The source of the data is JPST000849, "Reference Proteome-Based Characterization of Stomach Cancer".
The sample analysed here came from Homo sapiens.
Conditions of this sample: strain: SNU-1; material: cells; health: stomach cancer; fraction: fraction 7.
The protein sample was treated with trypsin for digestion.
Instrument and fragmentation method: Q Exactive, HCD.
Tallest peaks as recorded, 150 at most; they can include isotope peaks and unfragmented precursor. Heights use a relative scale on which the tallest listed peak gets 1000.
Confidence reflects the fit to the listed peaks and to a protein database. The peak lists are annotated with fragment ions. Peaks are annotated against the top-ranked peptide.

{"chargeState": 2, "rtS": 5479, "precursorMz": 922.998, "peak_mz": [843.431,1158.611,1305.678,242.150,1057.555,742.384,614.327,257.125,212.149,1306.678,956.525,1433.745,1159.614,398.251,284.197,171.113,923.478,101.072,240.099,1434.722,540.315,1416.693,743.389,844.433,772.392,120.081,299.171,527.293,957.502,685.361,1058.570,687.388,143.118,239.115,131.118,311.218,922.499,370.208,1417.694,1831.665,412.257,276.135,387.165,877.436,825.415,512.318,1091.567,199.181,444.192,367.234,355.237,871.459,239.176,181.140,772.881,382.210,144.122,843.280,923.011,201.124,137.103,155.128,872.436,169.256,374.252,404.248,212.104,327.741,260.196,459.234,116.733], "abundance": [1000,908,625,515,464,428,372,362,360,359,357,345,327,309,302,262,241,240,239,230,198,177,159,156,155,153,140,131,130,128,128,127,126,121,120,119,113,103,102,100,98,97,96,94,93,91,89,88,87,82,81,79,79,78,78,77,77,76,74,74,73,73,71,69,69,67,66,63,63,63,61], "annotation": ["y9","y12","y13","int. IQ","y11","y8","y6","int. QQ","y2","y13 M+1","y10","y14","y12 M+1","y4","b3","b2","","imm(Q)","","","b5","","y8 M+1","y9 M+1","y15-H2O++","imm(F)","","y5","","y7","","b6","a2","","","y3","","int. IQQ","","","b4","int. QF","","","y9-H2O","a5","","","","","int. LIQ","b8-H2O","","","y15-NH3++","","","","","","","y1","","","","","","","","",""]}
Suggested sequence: GLIQQFTTITGASESVGK(+8)
Confidence: firm
Mods: a heavy SILAC label on K18 | Chemical formula: C74[13C]6H133N19[15N]2O28 | Theoretical neutral mass: 1843.9771 Da | Cleavages seen: 16 of 17 | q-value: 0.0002 | Protein: UBX domain-containing protein 7 (UBXN7, O94888) | Residues: 15-32 | Protein's organism: Homo sapiens | Neutral mass: 1843.981 Da | Order taken from the database: G1-L2